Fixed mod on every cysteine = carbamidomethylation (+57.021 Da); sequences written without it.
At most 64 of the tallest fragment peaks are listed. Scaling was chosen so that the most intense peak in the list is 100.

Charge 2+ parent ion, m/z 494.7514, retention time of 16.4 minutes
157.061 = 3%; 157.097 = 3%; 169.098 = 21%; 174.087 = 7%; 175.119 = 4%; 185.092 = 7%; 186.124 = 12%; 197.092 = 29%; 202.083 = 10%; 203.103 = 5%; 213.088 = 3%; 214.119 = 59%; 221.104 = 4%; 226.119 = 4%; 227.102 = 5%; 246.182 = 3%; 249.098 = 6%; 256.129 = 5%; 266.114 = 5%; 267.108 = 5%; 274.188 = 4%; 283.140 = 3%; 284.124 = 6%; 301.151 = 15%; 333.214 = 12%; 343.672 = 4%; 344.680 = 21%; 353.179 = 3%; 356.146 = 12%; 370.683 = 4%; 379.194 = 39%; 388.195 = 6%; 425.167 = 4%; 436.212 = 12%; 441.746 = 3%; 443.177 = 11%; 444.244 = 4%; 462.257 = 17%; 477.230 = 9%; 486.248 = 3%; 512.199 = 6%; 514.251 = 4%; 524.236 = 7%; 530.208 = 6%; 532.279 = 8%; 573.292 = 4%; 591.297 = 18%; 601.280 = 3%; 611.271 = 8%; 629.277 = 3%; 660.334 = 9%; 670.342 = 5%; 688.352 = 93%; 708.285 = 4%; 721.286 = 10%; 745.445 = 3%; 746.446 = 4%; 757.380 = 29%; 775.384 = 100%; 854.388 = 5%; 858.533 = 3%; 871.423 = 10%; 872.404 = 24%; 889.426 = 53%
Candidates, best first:
1. VNSPEESVK - 0.99
Modified residues: none; Molecular formula: C41H69N11O17; Theoretical neutral mass: 987.4873 Da; Explained intensity: 78%; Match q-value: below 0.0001; Protein: Anthranilate phosphoribosyltransferase (trpD, O66576); Residues: 268-276; Residues the ladder does not order: V8-K9
Peaks accounted for: 157.097 (SP-CO internal), 174.087 (NS-CO internal), 185.092 (SP internal), 186.124 (a2), 197.092 (b2-NH3), 202.083 (NS internal), 214.119 (b2), 227.102 (PE internal), 246.182 (y2), 283.140 (b3-H2O), 284.124 (b3-NH3), 301.151 (b3), 333.214 (y3), 344.680 (y6++), 356.146 (PEE internal), 379.194 (y7-H2O++), 388.195 (y7++), 436.212 (y8-H2O++), 443.177 (SPEE internal), 444.244 (y4-H2O), 462.257 (y4), 573.292 (y5-H2O), 591.297 (y5), 670.342 (y6-H2O), 688.352 (y6), 757.380 (y7-H2O), 775.384 (y7), 871.423 (y8-H2O), 872.404 (y8-NH3), 889.426 (y8)

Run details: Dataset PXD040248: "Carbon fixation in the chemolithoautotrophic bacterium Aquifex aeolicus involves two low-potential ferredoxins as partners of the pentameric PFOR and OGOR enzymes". The sample originates from Aquifex aeolicus. Experimental condition: strain: VF5; material: cells; medium: SME mineral medium with thiosulfate under H2/CO2; time: late exponential phase; extract: total protein extract (5% SDS), S-Trap digestion. Protein cleavage by trypsin. For these measurements the instrument was Q Exactive and fragmentation was done by HCD.